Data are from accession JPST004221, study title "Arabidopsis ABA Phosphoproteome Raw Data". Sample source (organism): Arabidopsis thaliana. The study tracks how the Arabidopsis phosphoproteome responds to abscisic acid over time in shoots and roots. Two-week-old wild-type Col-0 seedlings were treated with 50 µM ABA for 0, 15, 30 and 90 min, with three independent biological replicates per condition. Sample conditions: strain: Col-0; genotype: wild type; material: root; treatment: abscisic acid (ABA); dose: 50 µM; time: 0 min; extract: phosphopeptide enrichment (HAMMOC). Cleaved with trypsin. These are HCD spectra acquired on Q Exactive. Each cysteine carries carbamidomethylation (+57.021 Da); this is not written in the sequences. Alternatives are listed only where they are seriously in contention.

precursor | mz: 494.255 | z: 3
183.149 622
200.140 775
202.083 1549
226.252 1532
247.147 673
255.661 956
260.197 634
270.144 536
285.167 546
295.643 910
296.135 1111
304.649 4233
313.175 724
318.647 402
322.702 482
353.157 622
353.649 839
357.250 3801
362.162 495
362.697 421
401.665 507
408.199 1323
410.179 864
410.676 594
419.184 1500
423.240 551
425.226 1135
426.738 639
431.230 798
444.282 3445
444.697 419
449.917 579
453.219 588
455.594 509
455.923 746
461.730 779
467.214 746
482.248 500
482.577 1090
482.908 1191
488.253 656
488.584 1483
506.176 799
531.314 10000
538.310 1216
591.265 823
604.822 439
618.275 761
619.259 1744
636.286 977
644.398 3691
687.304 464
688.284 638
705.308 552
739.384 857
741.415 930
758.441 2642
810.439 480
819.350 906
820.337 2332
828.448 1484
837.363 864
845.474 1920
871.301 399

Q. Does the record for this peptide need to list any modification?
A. Yes. Mods: phosphorylation on T3.

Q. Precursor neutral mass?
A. 1479.743 Da, the result of (m/z minus 1.00728) times 3.

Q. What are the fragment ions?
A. [(260.197, "y_2"), (357.250, "y_3"), (444.282, "y_4"), (531.314, "y_5"), (644.398, "y_6"), (322.702, "y_6^2"), (758.441, "y_7"), (845.474, "y_8"), (423.240, "y_8^2"), (285.167, "b_2"), (636.286, "b_5"), (318.647, "b_5^2"), (362.162, "b_6^2"), (837.363, "b_7"), (419.184, "b_7^2"), (741.415, "y_7-NH3"), (828.448, "y_8-NH3"), (425.226, "b_4-H3PO4"), (506.176, "b_4-NH3"), (538.310, "b_5-H3PO4"), (618.275, "b_5-H2O"), (619.259, "b_5-NH3"), (705.308, "b_6-H2O"), (313.175, "b_6-H3PO4^2"), (353.157, "b_6-H2O^2"), (353.649, "b_6-NH3^2"), (739.384, "b_7-H3PO4"), (819.350, "b_7-H2O"), (820.337, "b_7-NH3"), (410.179, "b_7-H2O^2"), (426.738, "b_8-H3PO4^2"), (467.214, "b_8-NH3^2"), (488.253, "p-H2O^3"), (488.584, "p-NH3^3"), (202.083, "int. SN")]

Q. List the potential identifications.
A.
- QRT[+79.9663]GLSNLSSPLK (0.99)

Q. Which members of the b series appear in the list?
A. b2, b5, b6 and b7.

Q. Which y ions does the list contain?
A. y2, y3, y4, y5, y6, y7 and y8.

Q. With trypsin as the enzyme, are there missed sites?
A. After R2; 1 in total.